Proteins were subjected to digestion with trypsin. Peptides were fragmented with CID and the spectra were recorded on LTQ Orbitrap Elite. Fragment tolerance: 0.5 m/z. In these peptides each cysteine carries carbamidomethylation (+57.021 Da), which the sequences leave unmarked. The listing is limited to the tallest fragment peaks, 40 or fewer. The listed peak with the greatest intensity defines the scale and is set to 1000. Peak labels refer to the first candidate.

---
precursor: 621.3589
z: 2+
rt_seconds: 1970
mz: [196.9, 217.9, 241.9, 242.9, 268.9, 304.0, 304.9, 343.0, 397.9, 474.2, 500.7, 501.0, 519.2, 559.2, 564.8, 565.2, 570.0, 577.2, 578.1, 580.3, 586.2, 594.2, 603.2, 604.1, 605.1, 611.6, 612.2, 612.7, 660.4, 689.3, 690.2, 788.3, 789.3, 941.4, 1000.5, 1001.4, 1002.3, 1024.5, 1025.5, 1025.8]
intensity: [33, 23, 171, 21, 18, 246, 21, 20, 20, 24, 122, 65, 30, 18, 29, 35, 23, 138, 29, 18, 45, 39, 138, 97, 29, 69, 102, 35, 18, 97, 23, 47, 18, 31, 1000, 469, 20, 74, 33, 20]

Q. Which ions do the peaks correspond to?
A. 217.9 [y2]; 241.9 [b2]; 500.7 [y10(2+)]; 519.2 [y5]; 564.8 [y11(2+)]; 612.2 [precursor-H2O(2+)]; 689.3 [y7]; 690.2 [y7 isotope]; 788.3 [y8]; 789.3 [y8 isotope]; 1000.5 [y10]; 1001.4 [y10 isotope]; 1024.5 [b10]; 1025.5 [b10 isotope]

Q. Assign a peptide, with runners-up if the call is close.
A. LKPDVGIVSDAK
Certainty: 99%